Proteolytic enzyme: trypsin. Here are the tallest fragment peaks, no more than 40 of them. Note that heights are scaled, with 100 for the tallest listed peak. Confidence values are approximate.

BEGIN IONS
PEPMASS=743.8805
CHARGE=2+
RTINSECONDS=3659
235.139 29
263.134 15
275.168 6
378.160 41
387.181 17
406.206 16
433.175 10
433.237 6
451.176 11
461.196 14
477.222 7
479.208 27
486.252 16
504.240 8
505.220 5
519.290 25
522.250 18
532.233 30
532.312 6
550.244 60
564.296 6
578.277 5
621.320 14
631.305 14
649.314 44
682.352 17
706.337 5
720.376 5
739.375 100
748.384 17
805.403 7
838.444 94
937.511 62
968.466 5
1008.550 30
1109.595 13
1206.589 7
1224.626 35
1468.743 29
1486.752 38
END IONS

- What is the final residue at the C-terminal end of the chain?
  It is lysine (K).

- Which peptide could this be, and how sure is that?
  YVDTAVVGYLMQK
How sure: 99%

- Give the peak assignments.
  a2+ 235.139; b2+ 263.134; y2+ 275.168; b3+ 378.160; y3+ 406.206; b4-H2O+ 461.196; b4+ 479.208; y4+ 519.290; a5+ 522.250; b5-H2O+ 532.233; b5+ 550.244; a6+ 621.320; b6-H2O+ 631.305; b6+ 649.314; y5+ 682.352; y6+ 739.375; b7+ 748.384; b8+ 805.403; y7+ 838.444; y8+ 937.511; b9+ 968.466; y9+ 1008.550; y10+ 1109.595; y11-H2O+ 1206.589; y11+ 1224.626; parent+ 1486.752

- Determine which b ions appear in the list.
  b2, b3, b4, b5, b6, b7, b8 and b9.

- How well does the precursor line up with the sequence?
  Error -4.9 ppm vs. calculated m/z 743.8842.